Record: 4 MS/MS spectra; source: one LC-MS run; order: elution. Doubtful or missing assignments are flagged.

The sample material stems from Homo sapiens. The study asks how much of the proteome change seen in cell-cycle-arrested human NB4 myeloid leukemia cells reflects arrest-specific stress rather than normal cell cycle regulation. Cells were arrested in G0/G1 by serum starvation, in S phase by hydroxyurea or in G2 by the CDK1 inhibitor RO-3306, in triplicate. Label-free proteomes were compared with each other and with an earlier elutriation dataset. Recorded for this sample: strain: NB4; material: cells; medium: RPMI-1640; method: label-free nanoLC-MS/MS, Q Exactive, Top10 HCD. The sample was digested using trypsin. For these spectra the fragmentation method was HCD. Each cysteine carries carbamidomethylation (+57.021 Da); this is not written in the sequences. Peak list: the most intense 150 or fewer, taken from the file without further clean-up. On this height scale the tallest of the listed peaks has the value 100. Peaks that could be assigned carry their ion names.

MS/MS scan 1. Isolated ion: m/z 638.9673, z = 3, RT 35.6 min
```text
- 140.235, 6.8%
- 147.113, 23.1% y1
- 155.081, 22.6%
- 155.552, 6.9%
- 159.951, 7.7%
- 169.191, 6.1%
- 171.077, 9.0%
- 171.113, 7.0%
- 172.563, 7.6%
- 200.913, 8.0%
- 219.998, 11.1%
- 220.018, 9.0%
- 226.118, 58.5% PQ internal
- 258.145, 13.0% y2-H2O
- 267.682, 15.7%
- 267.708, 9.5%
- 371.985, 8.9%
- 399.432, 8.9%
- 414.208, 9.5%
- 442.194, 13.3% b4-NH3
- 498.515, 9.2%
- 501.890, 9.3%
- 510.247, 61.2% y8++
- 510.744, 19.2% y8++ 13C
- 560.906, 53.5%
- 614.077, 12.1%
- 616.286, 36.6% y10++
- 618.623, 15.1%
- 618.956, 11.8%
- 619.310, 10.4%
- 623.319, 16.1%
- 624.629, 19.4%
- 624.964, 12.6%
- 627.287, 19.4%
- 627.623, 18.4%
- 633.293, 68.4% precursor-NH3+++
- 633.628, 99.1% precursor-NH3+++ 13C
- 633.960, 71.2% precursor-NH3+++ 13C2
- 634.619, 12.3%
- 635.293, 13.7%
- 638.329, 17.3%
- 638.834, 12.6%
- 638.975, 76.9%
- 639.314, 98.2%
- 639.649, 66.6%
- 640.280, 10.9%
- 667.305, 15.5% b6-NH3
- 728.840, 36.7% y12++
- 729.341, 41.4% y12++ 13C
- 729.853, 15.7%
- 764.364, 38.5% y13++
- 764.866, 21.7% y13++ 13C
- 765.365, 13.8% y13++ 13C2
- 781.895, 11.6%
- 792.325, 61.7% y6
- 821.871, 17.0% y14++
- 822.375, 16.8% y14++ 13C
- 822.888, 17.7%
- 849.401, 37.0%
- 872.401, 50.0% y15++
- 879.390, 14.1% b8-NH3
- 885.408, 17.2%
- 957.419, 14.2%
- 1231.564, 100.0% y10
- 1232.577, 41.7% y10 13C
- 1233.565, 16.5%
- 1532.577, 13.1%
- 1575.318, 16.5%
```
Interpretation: (+43.01)-KTDAPQPDVKEEEEEK, very high, 99%

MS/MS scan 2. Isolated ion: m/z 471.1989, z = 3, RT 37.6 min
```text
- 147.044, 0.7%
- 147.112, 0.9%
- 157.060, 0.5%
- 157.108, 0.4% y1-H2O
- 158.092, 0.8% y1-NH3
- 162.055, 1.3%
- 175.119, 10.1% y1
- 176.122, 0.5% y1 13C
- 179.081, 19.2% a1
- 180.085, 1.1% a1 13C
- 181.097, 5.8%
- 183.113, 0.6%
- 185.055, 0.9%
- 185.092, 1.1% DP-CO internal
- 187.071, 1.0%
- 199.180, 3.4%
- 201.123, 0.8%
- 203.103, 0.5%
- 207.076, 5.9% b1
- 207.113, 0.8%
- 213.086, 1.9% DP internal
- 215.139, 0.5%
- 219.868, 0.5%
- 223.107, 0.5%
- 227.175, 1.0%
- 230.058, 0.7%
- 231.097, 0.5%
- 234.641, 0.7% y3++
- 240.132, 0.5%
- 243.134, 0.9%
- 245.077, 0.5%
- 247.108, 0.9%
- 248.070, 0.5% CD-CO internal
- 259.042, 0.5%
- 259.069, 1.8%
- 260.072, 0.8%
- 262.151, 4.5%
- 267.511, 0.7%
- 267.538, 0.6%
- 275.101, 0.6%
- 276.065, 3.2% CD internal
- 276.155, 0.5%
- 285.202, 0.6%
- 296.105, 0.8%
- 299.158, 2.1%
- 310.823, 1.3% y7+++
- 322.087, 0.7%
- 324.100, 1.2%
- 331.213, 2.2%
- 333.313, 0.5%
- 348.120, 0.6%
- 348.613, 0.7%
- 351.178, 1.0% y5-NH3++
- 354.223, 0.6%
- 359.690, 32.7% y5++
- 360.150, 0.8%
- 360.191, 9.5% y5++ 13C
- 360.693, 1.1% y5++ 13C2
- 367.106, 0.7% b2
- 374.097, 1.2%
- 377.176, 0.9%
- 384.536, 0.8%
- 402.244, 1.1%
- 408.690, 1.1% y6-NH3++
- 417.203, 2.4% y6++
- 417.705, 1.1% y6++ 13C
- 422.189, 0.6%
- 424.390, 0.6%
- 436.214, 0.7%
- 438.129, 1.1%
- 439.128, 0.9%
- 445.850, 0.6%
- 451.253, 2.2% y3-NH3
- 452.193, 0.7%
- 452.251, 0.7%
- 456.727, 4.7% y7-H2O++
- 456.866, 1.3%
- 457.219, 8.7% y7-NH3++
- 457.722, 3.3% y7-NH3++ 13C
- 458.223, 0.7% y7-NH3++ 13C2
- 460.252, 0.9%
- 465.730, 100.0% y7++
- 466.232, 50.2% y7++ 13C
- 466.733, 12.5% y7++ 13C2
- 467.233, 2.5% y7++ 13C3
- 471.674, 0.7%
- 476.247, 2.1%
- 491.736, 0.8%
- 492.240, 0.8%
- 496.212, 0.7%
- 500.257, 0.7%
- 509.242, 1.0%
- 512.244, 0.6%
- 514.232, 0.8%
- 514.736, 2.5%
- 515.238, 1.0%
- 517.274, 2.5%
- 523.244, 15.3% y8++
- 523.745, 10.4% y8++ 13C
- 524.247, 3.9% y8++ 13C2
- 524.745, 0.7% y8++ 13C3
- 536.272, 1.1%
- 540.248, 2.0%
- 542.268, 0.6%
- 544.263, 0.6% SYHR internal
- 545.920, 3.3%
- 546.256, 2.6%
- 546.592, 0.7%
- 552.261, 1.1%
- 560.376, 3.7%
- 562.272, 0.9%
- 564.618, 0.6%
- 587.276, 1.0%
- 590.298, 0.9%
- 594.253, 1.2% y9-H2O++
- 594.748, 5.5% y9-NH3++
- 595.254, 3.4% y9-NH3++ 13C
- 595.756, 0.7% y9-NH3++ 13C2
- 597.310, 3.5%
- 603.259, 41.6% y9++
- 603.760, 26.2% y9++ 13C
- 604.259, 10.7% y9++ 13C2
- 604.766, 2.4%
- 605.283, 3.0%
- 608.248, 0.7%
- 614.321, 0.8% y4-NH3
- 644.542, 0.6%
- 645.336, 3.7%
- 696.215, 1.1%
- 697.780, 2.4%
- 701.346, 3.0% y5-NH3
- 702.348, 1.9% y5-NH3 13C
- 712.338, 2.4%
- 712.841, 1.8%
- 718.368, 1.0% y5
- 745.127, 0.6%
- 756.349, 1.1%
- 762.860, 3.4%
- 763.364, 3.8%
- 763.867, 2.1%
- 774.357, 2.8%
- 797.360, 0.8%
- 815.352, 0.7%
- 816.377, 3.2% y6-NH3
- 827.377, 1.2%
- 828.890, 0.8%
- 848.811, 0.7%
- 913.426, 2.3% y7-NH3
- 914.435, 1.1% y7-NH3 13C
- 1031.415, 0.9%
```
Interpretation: (+43.01)-YCDPDSYHRR, very high, 99%

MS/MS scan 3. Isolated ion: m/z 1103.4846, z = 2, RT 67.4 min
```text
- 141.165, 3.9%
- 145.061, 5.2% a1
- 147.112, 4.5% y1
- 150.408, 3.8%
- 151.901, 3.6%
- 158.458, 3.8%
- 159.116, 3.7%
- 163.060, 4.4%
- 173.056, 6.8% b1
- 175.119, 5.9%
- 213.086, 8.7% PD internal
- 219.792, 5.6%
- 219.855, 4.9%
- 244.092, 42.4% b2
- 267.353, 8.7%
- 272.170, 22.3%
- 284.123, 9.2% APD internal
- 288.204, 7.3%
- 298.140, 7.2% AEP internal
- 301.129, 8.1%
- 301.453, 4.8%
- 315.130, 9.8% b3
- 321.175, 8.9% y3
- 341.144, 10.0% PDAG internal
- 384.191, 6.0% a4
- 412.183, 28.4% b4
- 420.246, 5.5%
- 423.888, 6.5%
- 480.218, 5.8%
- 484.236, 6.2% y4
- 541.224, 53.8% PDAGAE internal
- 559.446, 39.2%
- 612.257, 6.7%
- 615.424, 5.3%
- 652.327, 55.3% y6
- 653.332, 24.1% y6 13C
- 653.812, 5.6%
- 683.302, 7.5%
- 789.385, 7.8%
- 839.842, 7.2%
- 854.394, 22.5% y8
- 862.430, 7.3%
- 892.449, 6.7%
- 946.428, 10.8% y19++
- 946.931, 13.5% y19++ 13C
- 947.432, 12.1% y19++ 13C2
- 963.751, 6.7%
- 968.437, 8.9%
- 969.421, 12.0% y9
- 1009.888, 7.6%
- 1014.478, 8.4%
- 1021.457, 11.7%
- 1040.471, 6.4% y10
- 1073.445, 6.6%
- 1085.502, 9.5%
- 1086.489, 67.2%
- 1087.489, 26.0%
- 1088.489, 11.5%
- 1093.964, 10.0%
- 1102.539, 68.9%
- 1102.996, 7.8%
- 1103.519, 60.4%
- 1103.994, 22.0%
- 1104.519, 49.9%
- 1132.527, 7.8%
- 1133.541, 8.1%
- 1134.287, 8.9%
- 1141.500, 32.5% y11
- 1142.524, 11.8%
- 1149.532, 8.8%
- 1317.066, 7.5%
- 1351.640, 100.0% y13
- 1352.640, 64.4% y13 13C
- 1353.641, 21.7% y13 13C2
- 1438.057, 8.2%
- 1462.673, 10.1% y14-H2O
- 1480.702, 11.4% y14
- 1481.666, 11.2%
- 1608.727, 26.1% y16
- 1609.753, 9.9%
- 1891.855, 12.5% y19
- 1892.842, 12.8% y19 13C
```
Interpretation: (+43.01)-EAAPDAGAEPITADSDPAYSSK, high, 90%

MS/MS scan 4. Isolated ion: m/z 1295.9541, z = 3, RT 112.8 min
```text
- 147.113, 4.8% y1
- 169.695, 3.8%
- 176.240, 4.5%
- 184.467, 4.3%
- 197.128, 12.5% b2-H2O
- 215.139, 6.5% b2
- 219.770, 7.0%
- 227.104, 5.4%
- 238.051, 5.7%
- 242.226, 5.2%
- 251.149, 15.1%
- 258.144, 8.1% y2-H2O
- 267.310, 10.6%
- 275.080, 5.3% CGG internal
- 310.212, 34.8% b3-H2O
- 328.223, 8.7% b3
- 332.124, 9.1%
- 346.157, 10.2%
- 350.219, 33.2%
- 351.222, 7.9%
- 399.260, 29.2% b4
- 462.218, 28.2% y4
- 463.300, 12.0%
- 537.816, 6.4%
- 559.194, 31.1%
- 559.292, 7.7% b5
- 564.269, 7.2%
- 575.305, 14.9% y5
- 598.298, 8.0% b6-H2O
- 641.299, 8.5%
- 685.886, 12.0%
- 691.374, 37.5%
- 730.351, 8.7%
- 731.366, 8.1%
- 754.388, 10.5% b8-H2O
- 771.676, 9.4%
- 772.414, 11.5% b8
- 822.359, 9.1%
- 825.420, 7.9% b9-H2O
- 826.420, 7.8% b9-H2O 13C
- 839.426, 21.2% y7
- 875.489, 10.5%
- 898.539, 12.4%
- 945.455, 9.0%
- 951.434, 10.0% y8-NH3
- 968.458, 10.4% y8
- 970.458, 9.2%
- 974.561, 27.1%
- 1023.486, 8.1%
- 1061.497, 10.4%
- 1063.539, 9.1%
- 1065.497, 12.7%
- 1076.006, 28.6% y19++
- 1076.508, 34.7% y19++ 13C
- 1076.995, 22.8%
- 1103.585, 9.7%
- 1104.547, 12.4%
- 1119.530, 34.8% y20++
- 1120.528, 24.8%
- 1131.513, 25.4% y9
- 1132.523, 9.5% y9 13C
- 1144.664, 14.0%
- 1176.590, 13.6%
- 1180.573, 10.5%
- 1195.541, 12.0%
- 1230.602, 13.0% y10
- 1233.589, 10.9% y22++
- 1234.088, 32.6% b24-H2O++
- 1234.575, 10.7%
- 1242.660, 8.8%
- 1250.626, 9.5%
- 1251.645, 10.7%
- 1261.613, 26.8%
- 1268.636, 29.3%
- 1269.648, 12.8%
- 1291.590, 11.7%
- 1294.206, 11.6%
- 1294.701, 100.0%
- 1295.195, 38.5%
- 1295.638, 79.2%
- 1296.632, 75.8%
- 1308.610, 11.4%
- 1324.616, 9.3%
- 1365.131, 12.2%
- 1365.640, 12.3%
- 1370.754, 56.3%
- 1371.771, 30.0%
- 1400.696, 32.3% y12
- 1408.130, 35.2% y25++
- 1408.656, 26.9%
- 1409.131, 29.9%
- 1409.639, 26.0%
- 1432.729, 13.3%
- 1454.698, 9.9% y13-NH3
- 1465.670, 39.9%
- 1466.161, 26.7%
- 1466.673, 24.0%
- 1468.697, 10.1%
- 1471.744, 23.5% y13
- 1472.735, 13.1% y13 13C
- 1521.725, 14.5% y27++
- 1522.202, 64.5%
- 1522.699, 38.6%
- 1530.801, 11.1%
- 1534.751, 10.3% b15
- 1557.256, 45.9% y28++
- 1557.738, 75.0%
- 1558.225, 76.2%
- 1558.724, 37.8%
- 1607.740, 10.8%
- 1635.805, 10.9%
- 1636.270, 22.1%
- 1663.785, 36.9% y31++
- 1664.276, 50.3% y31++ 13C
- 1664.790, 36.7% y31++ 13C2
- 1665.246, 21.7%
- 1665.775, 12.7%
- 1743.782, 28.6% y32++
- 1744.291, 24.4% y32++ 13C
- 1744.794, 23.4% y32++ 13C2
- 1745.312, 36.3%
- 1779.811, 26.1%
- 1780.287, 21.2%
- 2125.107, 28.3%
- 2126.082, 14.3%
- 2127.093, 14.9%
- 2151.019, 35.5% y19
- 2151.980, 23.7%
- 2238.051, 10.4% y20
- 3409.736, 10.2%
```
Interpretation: LTLACGGVALNSFDDLSPDCLGHAGLVYEYTLGEEK isolated at M+1, low, 50%; or LTLACGGVALN(+0.98)SFDDLSPDCLGHAGLVYEYTLGEEK, low, 40%
A deamidated peptide is hard to tell from a heavier isotope of the unmodified one.